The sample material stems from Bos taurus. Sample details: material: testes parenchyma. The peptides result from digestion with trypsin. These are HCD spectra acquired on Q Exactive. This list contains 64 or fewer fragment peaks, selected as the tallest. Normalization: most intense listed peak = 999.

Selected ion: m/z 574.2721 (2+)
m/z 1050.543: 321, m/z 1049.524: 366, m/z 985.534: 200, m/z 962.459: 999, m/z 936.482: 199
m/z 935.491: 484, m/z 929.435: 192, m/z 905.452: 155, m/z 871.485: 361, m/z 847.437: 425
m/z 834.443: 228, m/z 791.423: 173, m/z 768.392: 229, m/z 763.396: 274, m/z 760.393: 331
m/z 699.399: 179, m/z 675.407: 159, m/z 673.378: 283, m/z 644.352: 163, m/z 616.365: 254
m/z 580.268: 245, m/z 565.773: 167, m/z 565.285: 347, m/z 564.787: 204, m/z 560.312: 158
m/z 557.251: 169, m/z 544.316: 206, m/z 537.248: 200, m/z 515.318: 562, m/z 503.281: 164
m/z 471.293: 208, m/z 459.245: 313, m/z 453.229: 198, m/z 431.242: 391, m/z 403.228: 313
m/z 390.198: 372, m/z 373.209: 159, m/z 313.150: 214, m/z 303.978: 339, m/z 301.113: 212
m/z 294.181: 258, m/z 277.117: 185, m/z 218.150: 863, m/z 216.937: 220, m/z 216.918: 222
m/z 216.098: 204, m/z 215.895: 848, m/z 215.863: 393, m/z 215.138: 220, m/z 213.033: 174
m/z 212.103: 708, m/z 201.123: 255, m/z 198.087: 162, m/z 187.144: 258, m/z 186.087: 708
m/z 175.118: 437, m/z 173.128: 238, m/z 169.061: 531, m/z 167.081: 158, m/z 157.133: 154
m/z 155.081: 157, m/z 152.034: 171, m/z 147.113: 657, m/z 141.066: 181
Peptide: GQDSSEIHFK
Confidence: near certain, 99%
Runners-up: none found
Calculated monoisotopic mass: 1146.5306 Da; Bond coverage: 8 of 9; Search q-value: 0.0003; Source protein: Small ubiquitin-related modifier 1 (SUMO1, Q5E9D1); Measured neutral mass: 1146.530 Da; Specificity: one end was not made by the enzyme; Order not shown by the fragments: G1-Q2
Peak labels: y1 = 147.113; y2 = 294.181; y3 = 431.242; y4 = 544.316; y5 = 673.378; y6 = 760.393; y7 = 847.437; y8 = 962.459; b2 = 186.087; b3 = 301.113; y9-NH3^2 = 537.248; b2-NH3 = 169.061